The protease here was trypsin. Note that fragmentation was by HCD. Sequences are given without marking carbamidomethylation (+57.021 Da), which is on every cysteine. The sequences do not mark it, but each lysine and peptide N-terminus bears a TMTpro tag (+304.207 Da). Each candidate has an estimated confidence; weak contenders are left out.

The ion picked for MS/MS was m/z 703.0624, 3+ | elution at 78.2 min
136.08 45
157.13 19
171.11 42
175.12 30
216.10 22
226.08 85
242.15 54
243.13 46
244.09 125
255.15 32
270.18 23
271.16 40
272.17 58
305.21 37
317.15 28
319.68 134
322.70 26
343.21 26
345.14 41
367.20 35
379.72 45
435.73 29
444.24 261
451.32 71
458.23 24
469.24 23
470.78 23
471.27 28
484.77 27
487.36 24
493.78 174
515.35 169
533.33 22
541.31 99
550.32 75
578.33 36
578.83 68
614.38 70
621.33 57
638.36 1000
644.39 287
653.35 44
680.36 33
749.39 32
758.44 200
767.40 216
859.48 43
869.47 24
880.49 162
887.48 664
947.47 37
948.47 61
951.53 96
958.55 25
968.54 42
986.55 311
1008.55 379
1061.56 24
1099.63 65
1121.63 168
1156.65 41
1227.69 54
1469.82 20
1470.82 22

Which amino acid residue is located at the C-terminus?
The residue is arginine (R).

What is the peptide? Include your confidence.
#1 PLENEVLGALEPPTAPR: secure, 99%

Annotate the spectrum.
- 175.12: y1 +R
- 272.17: y2 +P
- 343.21: y3 +A
- 541.31: y5 +PT
- 271.16: y5(2+)
- 638.36: y6 +P
- 319.68: y6(2+)
- 767.40: y7 +E
- 880.49: y8 +L
- 951.53: y9 +A
- 1008.55: y10 +G
- 1121.63: y11 +L
- 515.35: b2 +PL
- 644.39: b3 +E
- 758.44: b4 +N
- 887.48: b5 +E
- 986.55: b6 +V
- 1099.63: b7 +L
- 1156.65: b8 +G
- 1227.69: b9 +A
- 1469.82: b11 +LE
- 255.15: y2-NH3
- 621.33: y6-NH3
- 749.39: y7-H2O
- 869.47: b5-H2O
- 968.54: b6-H2O
- 487.36: a2
- 859.48: a5
- 958.55: a6
- 171.11: internal LG
- 216.10: internal EN-CO
- 226.08: internal EN-H2O
- 242.15: internal LGA
- 243.13: internal LE
- 244.09: internal EN
- 270.18: internal VLG
- 367.20: internal PPTA
- 305.21: whole tag
- 1470.82: b11 13C

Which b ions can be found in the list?
b2, b3, b4, b5, b6, b7, b8, b9 and b11.

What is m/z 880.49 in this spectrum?
The ion y8 accounts for m/z 880.49: the last 8 residues (LEPPTAPR), charge 1+.

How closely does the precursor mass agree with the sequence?
The mass error is +0.4 ppm, as the calculated m/z is 703.0621.

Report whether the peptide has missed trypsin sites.
No site was missed.